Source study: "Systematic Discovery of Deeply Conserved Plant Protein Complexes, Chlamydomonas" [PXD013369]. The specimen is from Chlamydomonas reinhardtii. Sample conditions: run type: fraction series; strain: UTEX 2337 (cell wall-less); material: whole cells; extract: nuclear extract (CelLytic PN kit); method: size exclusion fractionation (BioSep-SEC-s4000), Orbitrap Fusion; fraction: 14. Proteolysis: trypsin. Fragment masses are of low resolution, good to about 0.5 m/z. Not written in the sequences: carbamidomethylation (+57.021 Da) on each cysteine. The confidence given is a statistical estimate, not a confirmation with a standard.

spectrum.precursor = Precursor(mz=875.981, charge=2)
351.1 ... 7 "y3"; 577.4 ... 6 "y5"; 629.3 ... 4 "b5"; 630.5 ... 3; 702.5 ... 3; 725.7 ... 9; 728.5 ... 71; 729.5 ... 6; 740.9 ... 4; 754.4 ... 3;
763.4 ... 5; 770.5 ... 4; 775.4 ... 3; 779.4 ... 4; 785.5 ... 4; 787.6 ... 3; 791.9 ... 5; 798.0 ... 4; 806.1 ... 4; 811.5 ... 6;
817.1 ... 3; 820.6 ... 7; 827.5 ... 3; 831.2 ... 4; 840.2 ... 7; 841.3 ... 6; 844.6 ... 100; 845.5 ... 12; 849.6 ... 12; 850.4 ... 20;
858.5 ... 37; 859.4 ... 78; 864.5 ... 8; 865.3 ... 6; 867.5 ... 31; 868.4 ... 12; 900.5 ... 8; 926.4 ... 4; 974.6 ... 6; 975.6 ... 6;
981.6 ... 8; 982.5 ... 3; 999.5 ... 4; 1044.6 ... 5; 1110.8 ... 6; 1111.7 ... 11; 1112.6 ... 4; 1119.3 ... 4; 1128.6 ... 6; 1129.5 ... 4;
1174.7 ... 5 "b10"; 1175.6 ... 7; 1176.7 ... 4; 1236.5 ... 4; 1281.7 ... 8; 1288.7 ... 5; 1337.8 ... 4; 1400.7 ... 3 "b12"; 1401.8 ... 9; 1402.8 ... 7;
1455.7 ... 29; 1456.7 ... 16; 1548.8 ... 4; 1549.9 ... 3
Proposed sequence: IVFIRPGM[Oxidation]EDLIFGK - possible
Precursor neutral mass: 1749.947 Da